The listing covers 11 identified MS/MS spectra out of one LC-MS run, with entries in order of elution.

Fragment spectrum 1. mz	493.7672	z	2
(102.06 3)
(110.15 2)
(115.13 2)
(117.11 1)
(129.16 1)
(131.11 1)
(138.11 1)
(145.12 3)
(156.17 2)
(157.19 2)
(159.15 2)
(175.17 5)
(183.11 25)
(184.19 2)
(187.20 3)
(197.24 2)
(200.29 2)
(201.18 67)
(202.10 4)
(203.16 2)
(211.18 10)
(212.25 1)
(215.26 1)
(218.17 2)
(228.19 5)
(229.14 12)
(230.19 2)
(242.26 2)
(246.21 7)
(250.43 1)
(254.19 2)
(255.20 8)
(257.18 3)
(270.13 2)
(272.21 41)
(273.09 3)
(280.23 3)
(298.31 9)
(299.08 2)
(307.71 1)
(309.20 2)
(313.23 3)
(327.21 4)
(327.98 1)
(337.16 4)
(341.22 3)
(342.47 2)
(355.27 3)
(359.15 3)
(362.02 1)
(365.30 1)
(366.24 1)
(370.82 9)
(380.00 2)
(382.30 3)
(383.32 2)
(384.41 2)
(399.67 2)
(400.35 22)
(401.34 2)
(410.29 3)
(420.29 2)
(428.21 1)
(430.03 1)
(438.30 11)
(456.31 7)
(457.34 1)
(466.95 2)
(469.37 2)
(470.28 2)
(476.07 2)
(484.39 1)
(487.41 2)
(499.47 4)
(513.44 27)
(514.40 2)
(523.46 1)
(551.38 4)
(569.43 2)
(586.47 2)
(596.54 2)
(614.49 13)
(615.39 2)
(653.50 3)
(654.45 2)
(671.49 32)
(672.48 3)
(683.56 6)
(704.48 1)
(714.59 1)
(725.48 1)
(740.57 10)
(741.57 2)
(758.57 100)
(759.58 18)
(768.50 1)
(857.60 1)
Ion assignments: {"y7": 758.57, "a2": 201.18, "y2": 272.21, "y6": 671.49, "y4": 513.44, "y3": 400.35, "y7 isotope": 759.58, "y5": 614.49, "b2": 229.14, "b2-H2O": 211.18, "y7-H2O": 740.57, "b3-H2O": 298.31, "y7-H2O²⁺": 370.82, "y2-NH3": 255.20, "b5-H2O": 456.31, "y1": 175.17, "y6 isotope": 672.48, "y6-H2O": 653.50, "a1": 102.06, "y3-H2O": 382.30, "b4-H2O": 355.27, "y4 isotope": 514.40, "y7-H2O isotope": 741.57, "y5 isotope": 615.39, "y3 isotope": 401.34, "b5-H2O isotope": 457.34}
Ranked matches:
- EVSGTLQPR [firm]
Error: +0.6 ppm
From protein: MutT/nudix family protein (DR_0550, Q9RWW5)
Position in protein: 162-170
Organism: Deinococcus radiodurans

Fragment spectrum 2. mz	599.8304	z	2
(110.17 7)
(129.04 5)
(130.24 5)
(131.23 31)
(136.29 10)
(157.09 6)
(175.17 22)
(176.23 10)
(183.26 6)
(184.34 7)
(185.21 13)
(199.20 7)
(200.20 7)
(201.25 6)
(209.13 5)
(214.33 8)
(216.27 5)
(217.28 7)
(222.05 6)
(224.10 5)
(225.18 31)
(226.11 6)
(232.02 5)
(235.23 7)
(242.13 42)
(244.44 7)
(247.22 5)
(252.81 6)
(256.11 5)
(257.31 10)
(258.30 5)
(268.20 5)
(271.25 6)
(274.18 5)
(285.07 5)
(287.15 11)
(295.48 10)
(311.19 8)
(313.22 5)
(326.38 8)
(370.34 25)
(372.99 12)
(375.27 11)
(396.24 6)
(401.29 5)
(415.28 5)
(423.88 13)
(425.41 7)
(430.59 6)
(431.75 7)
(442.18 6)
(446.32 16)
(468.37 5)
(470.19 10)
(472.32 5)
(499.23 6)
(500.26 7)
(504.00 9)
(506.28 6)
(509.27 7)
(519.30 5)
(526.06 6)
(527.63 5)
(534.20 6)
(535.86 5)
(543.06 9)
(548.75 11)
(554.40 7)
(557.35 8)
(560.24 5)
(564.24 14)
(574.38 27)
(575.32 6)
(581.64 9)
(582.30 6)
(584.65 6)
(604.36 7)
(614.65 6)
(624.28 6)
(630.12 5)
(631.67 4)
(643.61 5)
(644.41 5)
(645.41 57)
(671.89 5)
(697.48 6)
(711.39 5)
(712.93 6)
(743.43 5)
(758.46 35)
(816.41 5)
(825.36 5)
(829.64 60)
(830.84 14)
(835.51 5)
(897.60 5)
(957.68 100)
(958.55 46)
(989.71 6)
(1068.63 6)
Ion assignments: {"y9": 957.68, "y8": 829.64, "y6": 645.41, "y9 isotope": 958.55, "b2": 242.13, "y7": 758.46, "b2-NH3": 225.18, "y5": 574.38, "b3": 370.34, "y1": 175.17, "y4": 446.32, "y8 isotope": 830.84, "y3": 375.27, "y2-NH3": 287.15, "y5-NH3": 557.35, "b5": 554.40, "y5 isotope": 575.32, "y10-NH3": 1068.63}
Ranked matches:
- LQQALAQAAER [firm]
Error: -0.3 ppm
From protein: Ribosomal protein S2-related protein (DR_2241, Q9RS86)
Position in protein: 222-232
Organism: Deinococcus radiodurans

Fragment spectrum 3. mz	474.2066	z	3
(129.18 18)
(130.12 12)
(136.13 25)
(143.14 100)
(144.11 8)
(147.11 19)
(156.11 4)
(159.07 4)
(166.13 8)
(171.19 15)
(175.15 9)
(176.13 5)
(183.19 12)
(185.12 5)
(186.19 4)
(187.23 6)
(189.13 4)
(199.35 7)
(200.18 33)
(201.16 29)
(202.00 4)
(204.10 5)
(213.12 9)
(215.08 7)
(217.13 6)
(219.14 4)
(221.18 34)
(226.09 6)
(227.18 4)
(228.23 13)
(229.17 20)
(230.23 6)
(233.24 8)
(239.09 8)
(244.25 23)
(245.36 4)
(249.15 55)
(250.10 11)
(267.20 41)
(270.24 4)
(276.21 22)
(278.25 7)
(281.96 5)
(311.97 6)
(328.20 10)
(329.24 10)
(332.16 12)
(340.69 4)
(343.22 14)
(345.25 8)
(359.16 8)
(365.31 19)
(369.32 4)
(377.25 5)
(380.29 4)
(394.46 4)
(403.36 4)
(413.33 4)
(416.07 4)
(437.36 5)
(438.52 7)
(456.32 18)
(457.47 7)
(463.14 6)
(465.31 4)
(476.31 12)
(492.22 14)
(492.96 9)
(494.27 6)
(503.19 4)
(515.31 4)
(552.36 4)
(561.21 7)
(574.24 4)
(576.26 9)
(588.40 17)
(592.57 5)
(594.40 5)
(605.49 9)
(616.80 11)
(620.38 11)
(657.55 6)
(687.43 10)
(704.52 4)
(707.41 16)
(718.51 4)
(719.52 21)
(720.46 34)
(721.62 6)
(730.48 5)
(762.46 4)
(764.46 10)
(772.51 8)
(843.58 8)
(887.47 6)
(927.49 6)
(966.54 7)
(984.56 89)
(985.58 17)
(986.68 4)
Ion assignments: {"a2": 143.14, "y8": 984.56, "immonium Y": 136.13, "y3": 365.31, "y1": 147.11, "y1-H2O": 129.18, "y8 isotope": 985.58, "b2": 171.19, "y4-H2O": 476.31, "y3²⁺": 183.19, "b7": 764.46, "y8²⁺": 492.96, "y6": 772.51, "y2": 278.25, "y4": 494.27, "b8": 927.49, "y7": 887.47, "b4": 437.36}
Ranked matches:
- GLEHPDDYESMK [firm]
Error: +0.2 ppm
From protein: UvrABC system protein C (uvrC, Q9RUN0)
Position in protein: 424-435
Organism: Deinococcus radiodurans

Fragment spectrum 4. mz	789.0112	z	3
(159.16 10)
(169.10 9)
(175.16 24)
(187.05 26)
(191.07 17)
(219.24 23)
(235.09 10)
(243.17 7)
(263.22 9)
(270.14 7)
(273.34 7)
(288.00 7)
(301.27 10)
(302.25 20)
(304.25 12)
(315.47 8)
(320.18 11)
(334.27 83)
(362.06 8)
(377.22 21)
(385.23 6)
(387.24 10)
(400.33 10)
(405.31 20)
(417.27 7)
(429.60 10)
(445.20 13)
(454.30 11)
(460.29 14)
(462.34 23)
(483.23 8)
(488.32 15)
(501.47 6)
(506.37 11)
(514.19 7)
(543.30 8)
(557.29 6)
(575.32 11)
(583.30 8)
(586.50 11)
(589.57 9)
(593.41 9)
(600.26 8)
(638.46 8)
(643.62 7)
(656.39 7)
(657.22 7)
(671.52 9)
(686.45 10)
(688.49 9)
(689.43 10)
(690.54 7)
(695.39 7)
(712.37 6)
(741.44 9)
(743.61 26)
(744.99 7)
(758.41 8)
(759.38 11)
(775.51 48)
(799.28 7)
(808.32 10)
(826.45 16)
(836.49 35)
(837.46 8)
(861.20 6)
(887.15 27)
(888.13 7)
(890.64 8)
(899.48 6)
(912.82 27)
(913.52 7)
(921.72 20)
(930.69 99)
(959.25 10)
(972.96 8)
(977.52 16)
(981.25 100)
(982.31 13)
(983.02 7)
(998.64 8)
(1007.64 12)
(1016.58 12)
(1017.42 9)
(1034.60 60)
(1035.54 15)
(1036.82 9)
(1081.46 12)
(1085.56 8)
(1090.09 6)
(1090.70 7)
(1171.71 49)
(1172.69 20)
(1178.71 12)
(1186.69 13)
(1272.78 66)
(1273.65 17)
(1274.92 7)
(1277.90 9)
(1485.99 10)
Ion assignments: {"y19²⁺": 981.25, "y18²⁺": 930.69, "b3": 334.27, "y12": 1272.78, "y10": 1034.60, "y11": 1171.71, "y7": 775.51, "y16²⁺": 836.49, "y17²⁺": 887.15, "y14²⁺": 743.61, "b2": 187.05, "y1": 175.16, "y4": 462.34, "y11 isotope": 1172.69, "b4": 405.31, "y12 isotope": 1273.65, "y9": 977.52, "y10 isotope": 1035.54, "b5-H2O": 488.32, "y20-H2O²⁺": 1007.64, "y2": 304.25, "y20²⁺ or y10-H2O": 1016.58, "b6-H2O": 575.32, "y11²⁺": 586.50, "b5": 506.37, "y15²⁺": 808.32, "b4-H2O": 387.24, "a2": 159.16, "b2-H2O": 169.10, "b6": 593.41, "y6": 688.49, "y8": 890.64, "y7-NH3": 758.41, "y21²⁺": 1090.09}
Ranked matches:
- ADFATSTGENVTHGSDSPESAER [firm]
Error: +0.7 ppm
From protein: Nucleoside diphosphate kinase (ndk, Q9RRJ1)
Position in protein: 103-125
Organism: Deinococcus radiodurans

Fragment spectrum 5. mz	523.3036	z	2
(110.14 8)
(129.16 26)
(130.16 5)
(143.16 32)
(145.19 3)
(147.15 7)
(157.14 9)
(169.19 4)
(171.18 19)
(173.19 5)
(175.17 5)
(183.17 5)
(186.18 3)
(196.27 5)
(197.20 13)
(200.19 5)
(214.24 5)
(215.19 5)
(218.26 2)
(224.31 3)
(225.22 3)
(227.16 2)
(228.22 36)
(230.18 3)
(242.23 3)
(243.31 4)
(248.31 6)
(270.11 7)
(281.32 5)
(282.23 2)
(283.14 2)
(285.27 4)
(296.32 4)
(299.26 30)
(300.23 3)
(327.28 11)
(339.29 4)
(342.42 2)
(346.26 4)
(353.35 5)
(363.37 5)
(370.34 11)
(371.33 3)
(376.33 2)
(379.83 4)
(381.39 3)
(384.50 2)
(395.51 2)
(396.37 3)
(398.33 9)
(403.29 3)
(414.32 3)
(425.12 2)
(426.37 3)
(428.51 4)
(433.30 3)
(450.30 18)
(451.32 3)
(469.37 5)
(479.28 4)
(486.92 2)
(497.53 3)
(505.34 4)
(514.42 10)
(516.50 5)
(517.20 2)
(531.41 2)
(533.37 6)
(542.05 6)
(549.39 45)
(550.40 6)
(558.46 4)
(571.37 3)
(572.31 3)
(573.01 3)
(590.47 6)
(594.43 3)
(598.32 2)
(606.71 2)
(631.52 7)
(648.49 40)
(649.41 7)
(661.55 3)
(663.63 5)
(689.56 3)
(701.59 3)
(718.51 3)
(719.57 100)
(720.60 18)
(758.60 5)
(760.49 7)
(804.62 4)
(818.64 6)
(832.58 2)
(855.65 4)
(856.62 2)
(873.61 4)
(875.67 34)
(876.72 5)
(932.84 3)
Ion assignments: {"y7": 719.57, "y5": 549.39, "y6": 648.49, "b3": 228.22, "y9": 875.67, "a2": 143.16, "a4": 299.26, "b2": 171.18, "y4": 450.30, "y7 isotope": 720.60, "b4": 327.28, "a5": 370.34, "parent-H2O²⁺": 514.42, "b5": 398.33, "y1-H2O": 157.14, "y6 isotope": 649.41, "y8": 818.64, "y5 isotope": 550.40, "y9 isotope": 876.72, "y3": 363.37, "a3": 200.19, "y1": 175.17, "y3-NH3": 346.26, "y4-NH3": 433.30, "y4 isotope": 451.32, "y5-H2O": 531.41}
Ranked matches:
- GLGVAVVSTSR [firm]
Error: -0.1 ppm
From protein: Small ribosomal subunit protein uS8 (rpsH, Q9RSL4)
Position in protein: 101-111
Organism: Deinococcus radiodurans

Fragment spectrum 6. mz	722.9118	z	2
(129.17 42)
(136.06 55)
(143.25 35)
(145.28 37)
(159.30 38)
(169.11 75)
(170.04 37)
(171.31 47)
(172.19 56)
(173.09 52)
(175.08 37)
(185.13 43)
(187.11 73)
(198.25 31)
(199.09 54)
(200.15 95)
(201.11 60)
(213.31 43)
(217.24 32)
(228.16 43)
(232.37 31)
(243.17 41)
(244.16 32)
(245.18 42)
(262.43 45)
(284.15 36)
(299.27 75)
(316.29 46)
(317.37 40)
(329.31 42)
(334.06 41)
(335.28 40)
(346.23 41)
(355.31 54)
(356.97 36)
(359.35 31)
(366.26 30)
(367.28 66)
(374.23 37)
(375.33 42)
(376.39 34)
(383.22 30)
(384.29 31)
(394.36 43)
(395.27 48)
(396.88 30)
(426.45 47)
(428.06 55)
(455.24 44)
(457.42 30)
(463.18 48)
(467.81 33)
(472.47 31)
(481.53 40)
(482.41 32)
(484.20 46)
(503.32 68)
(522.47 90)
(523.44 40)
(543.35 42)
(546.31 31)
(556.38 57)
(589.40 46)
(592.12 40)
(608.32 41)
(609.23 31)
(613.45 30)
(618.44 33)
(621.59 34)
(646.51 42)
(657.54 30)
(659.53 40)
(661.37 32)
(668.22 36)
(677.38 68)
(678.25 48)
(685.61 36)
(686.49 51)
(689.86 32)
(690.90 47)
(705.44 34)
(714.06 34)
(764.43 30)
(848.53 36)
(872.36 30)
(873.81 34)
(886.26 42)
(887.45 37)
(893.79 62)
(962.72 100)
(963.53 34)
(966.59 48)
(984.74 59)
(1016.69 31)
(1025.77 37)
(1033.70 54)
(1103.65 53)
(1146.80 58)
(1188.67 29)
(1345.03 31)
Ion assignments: {"y8": 962.72, "b2": 200.15, "b3": 299.27, "b9": 984.74, "y10": 1146.80, "a2": 172.19, "immonium Y": 136.06, "y9": 1033.70, "y5": 589.40, "b4-H2O": 394.36, "y3": 374.23, "y8 isotope": 963.53, "parent-H2O²⁺": 714.06}
Ranked matches:
- QAVIAPYLQSVQK [good]
Error: +0.3 ppm
From protein: Peptidyl-prolyl cis-trans isomerase C (DR_1063, Q9RVG6)
Position in protein: 167-179
Organism: Deinococcus radiodurans

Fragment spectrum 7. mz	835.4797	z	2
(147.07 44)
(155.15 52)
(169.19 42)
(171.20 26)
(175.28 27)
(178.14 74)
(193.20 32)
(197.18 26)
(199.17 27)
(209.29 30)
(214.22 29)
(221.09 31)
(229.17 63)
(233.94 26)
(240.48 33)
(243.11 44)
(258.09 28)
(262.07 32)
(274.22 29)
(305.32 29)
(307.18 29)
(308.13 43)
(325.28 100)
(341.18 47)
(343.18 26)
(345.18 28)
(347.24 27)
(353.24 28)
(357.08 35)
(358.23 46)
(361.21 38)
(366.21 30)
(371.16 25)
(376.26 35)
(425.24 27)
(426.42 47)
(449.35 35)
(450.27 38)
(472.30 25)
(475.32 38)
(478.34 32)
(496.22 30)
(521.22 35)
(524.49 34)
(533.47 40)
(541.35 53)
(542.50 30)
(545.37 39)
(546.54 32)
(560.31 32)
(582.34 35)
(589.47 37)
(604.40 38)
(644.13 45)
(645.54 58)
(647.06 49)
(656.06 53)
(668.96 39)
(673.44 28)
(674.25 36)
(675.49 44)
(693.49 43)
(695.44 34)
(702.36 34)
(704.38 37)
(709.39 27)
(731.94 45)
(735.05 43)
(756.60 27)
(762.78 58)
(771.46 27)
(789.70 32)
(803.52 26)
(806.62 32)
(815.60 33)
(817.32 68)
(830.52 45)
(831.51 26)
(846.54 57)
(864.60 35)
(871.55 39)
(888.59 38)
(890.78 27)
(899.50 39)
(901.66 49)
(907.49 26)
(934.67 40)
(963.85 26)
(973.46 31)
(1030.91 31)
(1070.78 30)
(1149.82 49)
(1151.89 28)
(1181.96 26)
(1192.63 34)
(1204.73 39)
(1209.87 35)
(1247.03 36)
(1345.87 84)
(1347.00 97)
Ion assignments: {"b3": 325.28, "y13": 1345.87, "y11": 1149.82, "y1": 147.07, "y6": 604.40, "b3-H2O": 307.18, "y2-H2O": 258.09, "y13²⁺": 673.44, "y15²⁺": 771.46, "y8-H2O": 756.60}
Ranked matches:
- KPVPVFIDLGTGAVEK [good]
Error: -0.1 ppm
From protein: Carbohydrate kinase, PfkB family (DR_1525, Q9RU69)
Position in protein: 160-175
Organism: Deinococcus radiodurans

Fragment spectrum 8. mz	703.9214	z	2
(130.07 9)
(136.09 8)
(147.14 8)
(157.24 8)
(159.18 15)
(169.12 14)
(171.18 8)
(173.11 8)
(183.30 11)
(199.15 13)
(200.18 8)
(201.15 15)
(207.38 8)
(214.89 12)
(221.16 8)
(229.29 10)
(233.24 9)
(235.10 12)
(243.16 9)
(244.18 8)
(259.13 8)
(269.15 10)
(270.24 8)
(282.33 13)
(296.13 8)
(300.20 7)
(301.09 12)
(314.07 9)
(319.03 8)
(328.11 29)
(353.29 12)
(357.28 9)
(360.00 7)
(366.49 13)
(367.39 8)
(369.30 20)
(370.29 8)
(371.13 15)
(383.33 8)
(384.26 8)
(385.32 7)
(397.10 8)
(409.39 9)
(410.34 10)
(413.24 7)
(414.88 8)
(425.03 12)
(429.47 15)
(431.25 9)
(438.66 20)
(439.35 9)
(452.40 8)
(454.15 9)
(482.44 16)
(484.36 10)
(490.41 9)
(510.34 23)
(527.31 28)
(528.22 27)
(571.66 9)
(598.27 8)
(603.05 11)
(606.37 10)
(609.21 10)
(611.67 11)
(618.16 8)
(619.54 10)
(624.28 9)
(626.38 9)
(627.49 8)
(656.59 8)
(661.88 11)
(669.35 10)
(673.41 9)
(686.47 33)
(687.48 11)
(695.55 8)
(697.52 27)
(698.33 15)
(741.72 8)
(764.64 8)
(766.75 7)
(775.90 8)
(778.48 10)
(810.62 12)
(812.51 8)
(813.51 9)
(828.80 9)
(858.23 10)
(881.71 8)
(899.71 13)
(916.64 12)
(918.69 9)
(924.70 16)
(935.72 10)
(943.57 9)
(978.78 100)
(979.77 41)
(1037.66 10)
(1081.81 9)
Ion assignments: {"y10": 978.78, "y10 isotope": 979.77, "b3": 328.11, "y5": 527.31, "y7": 697.52, "y5-NH3": 510.34, "b4": 429.47, "y7 isotope": 698.33, "a2": 201.15, "y8": 810.62, "b2": 229.29, "y6": 626.38, "y9": 881.71, "y1-H2O": 157.24, "a3": 300.20, "y4-NH3": 413.24}
Ranked matches:
- LDVTPALAVPGVVR [firm]
Error: -0.7 ppm
From protein: Xanthine dehydrogenase, C-terminal subunit (DR_A0178, Q9RYX6)
Position in protein: 68-81
Organism: Deinococcus radiodurans

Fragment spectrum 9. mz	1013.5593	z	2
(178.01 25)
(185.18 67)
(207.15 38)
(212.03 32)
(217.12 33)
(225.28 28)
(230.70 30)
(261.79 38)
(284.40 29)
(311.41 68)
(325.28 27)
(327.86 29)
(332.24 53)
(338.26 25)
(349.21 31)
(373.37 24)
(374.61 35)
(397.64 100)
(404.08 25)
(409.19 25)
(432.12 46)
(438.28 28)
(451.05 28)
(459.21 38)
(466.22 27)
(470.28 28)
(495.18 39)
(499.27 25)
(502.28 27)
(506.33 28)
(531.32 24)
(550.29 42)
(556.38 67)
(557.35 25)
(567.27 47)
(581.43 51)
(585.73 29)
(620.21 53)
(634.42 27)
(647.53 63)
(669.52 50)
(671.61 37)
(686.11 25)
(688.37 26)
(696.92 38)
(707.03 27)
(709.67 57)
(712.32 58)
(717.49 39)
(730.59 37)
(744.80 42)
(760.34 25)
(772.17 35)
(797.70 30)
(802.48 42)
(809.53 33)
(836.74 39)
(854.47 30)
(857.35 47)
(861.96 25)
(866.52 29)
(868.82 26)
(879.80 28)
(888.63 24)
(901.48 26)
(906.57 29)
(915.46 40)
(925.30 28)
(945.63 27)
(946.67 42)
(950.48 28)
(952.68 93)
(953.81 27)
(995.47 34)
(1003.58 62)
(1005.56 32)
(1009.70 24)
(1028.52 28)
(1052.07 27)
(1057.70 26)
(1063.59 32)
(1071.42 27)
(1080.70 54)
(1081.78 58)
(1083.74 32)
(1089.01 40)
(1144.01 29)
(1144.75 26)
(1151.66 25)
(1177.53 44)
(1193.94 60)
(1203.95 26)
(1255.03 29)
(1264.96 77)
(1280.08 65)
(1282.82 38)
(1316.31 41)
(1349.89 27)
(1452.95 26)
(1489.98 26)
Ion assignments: {"y9": 952.68, "y13": 1264.96, "y5": 556.38, "b11": 1003.58, "y12": 1193.94, "y11": 1080.70, "y6": 669.52, "b10": 946.67, "y9 isotope": 953.81, "b5-NH3": 502.28, "y16-H2O": 1489.98, "b12-NH3": 1057.70, "b16-H2O": 1452.95, "y5 isotope": 557.35}
Ranked matches:
- VANYATAAALGAPVSINPGLR [good]
Error: +1.6 ppm
From protein: Transcription-repair-coupling factor (mfd, Q9RU62)
Position in protein: 49-69
Organism: Deinococcus radiodurans

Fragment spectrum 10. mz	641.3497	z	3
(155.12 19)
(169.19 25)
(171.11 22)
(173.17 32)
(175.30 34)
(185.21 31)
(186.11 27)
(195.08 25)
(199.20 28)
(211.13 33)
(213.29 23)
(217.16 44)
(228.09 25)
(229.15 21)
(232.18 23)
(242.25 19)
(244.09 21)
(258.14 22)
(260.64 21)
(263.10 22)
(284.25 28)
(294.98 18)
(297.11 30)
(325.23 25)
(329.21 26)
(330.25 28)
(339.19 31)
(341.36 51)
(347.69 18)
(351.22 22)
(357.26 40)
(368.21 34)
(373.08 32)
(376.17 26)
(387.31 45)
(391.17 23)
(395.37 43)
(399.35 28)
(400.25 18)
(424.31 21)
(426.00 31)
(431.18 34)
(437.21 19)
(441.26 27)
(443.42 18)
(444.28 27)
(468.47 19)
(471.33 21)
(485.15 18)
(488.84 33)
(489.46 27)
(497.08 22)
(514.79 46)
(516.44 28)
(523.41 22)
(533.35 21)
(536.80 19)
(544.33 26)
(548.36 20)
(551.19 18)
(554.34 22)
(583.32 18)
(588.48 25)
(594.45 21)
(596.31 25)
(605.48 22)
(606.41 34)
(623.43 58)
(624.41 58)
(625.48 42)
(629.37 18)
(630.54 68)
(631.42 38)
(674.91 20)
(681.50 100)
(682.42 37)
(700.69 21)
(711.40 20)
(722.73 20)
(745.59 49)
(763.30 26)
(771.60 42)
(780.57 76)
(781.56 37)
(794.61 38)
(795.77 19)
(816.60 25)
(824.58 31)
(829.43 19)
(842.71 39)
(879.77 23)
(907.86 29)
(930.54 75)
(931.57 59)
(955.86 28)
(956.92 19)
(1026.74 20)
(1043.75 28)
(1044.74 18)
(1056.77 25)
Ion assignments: {"b7": 681.50, "b8": 780.57, "y9": 930.54, "y6": 630.54, "y7": 745.59, "b3": 357.26, "b7 isotope": 682.42, "b8 isotope": 781.56, "y1": 175.30, "y10": 1043.75, "y4": 444.28, "y8": 816.60, "y2": 232.18, "b2": 258.14, "b10²⁺": 497.08, "y10 isotope": 1044.74}
Ranked matches:
- QEVPVGAVVLNADGEIVGR [firm]
Error: +0.2 ppm
From protein: tRNA(Ile)-lysidine synthase (tilS, Q9RV23)
Position in protein: 422-440
Organism: Deinococcus radiodurans

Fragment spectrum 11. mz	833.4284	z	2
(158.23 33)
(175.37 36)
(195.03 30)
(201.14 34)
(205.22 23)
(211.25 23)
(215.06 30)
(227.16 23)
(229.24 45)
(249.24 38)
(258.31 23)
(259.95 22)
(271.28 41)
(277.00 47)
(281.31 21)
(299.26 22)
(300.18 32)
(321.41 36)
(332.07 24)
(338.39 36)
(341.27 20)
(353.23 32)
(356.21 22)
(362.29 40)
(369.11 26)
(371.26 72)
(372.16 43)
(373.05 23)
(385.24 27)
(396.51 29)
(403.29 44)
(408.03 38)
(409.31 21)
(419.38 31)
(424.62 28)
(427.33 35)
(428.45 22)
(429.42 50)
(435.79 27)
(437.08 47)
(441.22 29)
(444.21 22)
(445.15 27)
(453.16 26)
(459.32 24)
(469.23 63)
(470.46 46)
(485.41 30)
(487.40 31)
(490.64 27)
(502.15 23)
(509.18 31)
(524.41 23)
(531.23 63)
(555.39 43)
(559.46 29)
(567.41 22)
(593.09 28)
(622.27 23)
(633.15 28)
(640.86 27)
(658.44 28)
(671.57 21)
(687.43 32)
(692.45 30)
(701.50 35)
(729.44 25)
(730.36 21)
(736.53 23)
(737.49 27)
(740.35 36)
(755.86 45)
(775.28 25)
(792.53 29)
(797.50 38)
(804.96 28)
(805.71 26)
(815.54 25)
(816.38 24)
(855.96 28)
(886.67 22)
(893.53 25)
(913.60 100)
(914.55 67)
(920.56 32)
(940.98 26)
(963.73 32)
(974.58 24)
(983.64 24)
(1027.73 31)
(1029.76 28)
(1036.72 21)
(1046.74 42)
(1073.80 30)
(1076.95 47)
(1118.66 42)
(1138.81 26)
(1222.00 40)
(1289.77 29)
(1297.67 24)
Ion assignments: {"y9": 913.60, "y9 isotope": 914.55, "b2": 277.00, "a3": 362.29, "a2": 249.24, "y1": 175.37, "y7": 701.50, "y5": 487.40, "b4-H2O": 485.41}
Ranked matches:
- FEILSYPDVDAALGR [good]
Error: +0.8 ppm
From protein: Cyclic dehypoxanthine futalosine synthase (mqnC, Q9RY86)
Position in protein: 368-382
Organism: Deinococcus radiodurans

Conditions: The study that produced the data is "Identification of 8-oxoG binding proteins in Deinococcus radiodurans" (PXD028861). Biological source: Deinococcus radiodurans R1 = ATCC 13939 = DSM 20539. Lysates were pulled down with biotinylated 8-oxoG or unmodified 24-mer RNA on streptavidin beads and eluted with high salt. The eluate was run briefly into SDS-PAGE and digested with trypsin in-gel. LC-MS/MS on Orbitrap, with Sequest HT spectral counting. The proteins underwent trypsin digestion. Fragmentation was done with HCD. Fragment masses are of low resolution, good to about 0.5 m/z.